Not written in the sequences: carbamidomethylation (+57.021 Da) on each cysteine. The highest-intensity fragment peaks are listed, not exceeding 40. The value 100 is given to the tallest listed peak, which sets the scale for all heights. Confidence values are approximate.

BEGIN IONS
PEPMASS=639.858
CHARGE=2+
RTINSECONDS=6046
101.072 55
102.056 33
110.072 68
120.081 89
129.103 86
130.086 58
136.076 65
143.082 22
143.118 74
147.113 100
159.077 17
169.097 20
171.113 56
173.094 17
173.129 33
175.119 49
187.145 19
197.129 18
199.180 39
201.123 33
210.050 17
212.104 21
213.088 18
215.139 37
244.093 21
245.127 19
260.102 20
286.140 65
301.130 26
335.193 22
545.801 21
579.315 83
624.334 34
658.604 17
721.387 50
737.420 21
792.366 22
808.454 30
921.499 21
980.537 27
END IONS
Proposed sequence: AVQTAALSSFGVK - high, 99%
Mods: none; Elemental formula: C57H95N15O18; Explained intensity: 42%; Bond coverage: 6 of 12; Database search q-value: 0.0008; Organism: Caenorhabditis elegans; Precursor neutral mass: 1277.701 Da
Peak identities:
* 101.072 = immonium Q
* 120.081 = immonium F
* 129.103 = y1-H2O
* 130.086 = y1-NH3
* 143.118 = a2
* 147.113 = y1
* 171.113 = b2
* 545.801 = y11-H2O^2
* 624.334 = y6
* 737.420 = y7
* 808.454 = y8
* 980.537 = y10

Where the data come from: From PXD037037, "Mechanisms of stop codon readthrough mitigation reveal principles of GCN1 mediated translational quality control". The study's record names Caenorhabditis elegans and Homo sapiens. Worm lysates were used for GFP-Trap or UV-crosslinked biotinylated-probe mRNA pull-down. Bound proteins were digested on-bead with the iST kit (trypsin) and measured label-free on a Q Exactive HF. Cleaved with trypsin. MS2 spectra: HCD, acquired on Q Exactive HF.